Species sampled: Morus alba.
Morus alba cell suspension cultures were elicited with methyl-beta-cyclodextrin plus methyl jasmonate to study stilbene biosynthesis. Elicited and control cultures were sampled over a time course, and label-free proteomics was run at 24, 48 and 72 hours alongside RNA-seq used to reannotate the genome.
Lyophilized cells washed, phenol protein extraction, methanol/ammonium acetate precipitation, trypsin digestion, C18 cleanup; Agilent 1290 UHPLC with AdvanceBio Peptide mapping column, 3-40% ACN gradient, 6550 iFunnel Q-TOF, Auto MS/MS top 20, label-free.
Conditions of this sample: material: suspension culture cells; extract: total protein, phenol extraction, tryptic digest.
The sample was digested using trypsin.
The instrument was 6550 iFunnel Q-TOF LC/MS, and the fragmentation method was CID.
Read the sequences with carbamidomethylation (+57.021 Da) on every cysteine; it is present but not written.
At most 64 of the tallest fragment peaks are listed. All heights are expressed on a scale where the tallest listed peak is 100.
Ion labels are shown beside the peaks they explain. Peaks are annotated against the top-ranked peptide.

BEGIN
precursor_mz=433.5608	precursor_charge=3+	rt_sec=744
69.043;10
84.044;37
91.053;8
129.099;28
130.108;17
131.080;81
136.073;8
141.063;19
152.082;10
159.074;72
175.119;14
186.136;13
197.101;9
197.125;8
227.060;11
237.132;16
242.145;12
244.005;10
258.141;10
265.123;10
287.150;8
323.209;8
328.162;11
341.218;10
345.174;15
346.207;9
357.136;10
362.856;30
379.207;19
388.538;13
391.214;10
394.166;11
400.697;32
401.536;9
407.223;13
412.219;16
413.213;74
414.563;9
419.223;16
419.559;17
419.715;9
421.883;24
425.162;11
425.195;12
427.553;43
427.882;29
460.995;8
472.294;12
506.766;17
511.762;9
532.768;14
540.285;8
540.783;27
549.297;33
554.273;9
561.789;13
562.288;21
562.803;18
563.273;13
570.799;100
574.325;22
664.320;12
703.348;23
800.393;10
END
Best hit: unassigned